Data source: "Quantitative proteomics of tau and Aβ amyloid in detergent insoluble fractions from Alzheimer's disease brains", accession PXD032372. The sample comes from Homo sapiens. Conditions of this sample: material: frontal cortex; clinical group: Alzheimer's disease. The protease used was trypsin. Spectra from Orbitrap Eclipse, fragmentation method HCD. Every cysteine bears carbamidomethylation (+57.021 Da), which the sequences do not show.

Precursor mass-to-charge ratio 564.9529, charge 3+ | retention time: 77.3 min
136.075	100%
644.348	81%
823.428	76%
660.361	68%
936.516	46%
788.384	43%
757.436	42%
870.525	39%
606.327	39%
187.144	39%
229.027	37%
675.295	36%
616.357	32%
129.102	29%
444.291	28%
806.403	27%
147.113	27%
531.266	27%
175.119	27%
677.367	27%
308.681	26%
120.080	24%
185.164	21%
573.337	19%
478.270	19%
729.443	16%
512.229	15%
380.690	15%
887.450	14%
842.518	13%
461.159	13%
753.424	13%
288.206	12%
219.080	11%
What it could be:
1. TICHYIVEAGASLMK | 99%
Mass error: -0.4 ppm
Intensity explained: 39%
Bonds covered: 8 of 14
Organism: Homo sapiens
Measured neutral mass: 1691.837 Da
Residues the ladder does not order: T1-H4, G10-A11, S12-M14
Interpreted peaks:
imm. Y 136.075
b(6)+ 788.384
y(6)+ 606.327
a(2)+ 187.144
b(5)+ 675.295
y(1)-H2O+ 129.102
y(8)+ 806.403
y(1)+ 147.113
y(7)+ 677.367
y(4)+ 478.270
b(4)+ 512.229
b(7)+ 887.450
int CHY 461.159
Likely interfering peptide: YRPNIILYSEGVLR/3 at m/z 564.99, with y(1)+ 175.119, y(2)+ 288.206, y(4)+ 444.291, b(4)+ 531.266, y(5)+ 573.337, b(6)+ 757.436, y(7)+ 823.428, b(7)+ 870.525, y(8)+ 936.516